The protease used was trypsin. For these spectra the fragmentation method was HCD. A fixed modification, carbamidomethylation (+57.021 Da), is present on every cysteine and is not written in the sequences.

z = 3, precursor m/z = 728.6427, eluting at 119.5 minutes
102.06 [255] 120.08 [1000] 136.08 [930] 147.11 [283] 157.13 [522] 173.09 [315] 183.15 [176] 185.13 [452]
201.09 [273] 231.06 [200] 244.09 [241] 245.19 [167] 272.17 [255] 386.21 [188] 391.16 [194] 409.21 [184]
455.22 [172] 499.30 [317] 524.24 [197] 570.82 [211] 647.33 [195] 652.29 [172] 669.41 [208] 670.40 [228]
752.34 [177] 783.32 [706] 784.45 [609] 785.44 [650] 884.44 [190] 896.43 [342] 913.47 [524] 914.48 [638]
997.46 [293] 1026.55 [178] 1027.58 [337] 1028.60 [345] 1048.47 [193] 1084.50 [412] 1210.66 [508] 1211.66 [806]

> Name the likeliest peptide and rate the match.
DDFQDSQTYSTIMQDFDK - 0.99

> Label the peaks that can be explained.
immonium F	120.08
immonium Y	136.08
y1	147.11
b2	231.06
internal DFQ	391.16
y3	409.21
y4	524.24
y5	652.29
y6	783.32
y7	896.43
y8	997.46
y9	1084.50